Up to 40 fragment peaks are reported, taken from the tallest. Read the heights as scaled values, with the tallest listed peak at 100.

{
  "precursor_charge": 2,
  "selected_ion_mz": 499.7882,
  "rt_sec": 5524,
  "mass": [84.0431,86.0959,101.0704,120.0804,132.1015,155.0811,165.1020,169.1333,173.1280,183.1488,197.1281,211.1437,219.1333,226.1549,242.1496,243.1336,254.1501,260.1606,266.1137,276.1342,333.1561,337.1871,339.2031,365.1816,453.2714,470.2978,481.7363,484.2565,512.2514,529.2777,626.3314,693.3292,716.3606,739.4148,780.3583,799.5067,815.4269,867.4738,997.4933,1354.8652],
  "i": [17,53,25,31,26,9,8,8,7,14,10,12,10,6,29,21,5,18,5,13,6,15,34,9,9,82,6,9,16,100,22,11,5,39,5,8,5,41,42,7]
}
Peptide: VKDWPIQI
Match probability: 40%
Competing matches: FQGPVPLQL [35%]
The fragments do not clearly separate these candidates.
Observed mass: 997.562 Da
Assigned peaks for the leading candidate: 84.0431 = Imm-Q-NH3, 86.0959 = Imm-L/I, 101.0704 = Imm-Q, 132.1015 = y(1), 211.1437 = b(2)-NH3, 242.1496 = y(2)-H2O, 243.1336 = y(2)-NH3, 260.1606 = y(2), 339.2031 = PIQ internal, 453.2714 = y(4)-NH3, 470.2978 = y(4), 512.2514 = b(4)-NH3, 529.2777 = b(4), 626.3314 = b(5), 739.4148 = b(6), 867.4738 = b(7)

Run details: Organism(s): Homo sapiens. Recorded for this sample: run type: fraction series; strain: SK-N-MC expressing HLA-A*02:01; material: cells; health: Ewing sarcoma; treatment: untreated; extract: HLA class I peptides (bb7.2 immunoprecipitation); fraction: 8. Sample preparation did not include digestion with a protease. The instrument used was Orbitrap Fusion.